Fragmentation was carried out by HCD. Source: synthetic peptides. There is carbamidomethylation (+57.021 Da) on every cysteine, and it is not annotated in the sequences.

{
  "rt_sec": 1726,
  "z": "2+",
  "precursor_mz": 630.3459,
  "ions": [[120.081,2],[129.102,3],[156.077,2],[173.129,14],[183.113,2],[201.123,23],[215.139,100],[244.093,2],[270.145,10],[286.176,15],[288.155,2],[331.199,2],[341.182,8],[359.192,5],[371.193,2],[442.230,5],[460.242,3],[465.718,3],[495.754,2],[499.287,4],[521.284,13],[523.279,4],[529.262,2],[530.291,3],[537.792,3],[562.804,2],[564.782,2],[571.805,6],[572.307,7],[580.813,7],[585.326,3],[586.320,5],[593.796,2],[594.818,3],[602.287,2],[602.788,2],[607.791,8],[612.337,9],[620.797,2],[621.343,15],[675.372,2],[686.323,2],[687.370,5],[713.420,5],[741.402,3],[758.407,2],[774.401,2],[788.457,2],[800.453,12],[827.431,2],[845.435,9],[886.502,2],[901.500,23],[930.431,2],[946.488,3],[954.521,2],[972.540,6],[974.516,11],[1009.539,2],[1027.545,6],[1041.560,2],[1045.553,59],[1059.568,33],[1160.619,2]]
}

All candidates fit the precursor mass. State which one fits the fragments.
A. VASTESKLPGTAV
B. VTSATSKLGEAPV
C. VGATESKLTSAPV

Choice B (VTSATSKLGEAPV). Ion matches (b and y): 5 for A, 21 for B and 8 for C.

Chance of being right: 0.99
Fragment annotation: 215.139: y(2) | 286.176: y(3) | 585.326: y(6) | 713.420: y(7) | 800.453: y(8) | 901.500: y(9) | 972.540: y(10) | 1059.568: y(11) | 530.291: y(11)++ | 1160.619: y(12) | 580.813: y(12)++ | 201.123: b(2) | 288.155: b(3) | 359.192: b(4) | 460.242: b(5) | 675.372: b(7) | 788.457: b(8) | 974.516: b(10) | 1045.553: b(11) | 523.279: b(11)++ | 571.805: b(12)++ | 954.521: y(10)-H2O | 1041.560: y(11)-H2O | 521.284: y(11)-H2O++ | 572.307: y(12)-NH3++ | 183.113: b(2)-H2O | 270.145: b(3)-H2O | 341.182: b(4)-H2O | 442.230: b(5)-H2O | 529.262: b(6)-H2O | 1027.545: b(11)-H2O | 562.804: b(12)-H2O++ | 173.129: a(2) | 331.199: a(4) | 621.343: precursor-H2O++ | 371.193: int LGEA